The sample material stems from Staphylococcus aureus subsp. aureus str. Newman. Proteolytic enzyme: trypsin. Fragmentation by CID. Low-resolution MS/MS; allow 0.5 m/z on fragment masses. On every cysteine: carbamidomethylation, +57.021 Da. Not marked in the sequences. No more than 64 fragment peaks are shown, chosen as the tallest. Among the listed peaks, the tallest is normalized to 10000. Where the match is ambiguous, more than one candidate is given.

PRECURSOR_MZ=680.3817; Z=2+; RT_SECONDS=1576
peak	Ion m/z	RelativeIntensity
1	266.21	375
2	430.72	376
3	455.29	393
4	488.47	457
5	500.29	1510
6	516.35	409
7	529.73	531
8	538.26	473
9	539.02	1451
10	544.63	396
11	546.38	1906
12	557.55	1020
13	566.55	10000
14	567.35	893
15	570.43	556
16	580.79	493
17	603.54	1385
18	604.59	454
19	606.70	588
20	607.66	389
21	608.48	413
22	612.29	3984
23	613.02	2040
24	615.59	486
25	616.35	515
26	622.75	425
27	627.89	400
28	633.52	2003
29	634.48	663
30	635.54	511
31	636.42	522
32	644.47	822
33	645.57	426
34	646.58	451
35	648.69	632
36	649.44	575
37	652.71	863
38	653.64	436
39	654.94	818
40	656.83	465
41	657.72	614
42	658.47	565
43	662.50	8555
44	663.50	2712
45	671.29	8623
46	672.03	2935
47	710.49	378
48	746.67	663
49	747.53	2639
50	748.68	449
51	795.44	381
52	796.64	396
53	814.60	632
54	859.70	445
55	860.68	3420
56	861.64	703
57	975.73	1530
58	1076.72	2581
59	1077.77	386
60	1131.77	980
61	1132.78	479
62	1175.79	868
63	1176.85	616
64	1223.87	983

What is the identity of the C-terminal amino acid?
It is arginine (R).

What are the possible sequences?
K[Label:13C(6)15N(2)]FTDLNSPQK[Label:13C(6)15N(2)]R[Label:13C(6)15N(4)] (0.99)

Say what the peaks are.
y4 at 546.38 | y5 at 633.52 | y6 at 747.53 | y7 at 860.68 | y8 at 975.73 | y8(2+) at 488.47 | y9 at 1076.72 | y9(2+) at 539.02 | y10 at 1223.87 | y10(2+) at 612.29 | b4 at 500.29 | b7 at 814.60 | b10 at 1175.79 | y5-H2O at 615.59 | y10-H2O(2+) at 603.54 | b2-H2O at 266.21 | b6-NH3 at 710.49 | b7-H2O at 796.64 | prec-H2O(2+) at 671.29 | y5 M+1 at 634.48 | y6 M+1 at 748.68 | y7 M+1 at 861.64 | y9 M+1 at 1077.77 | b10 M+1 at 1176.85

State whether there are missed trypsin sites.
Zero.

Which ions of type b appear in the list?
b4, b7 and b10.

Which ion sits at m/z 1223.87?
m/z 1223.87 is due to y10, that is, the last 10 residues (FTDLNSPQKR), charge 1+.

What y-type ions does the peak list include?
y4, y5, y6, y7, y8, y9 and y10.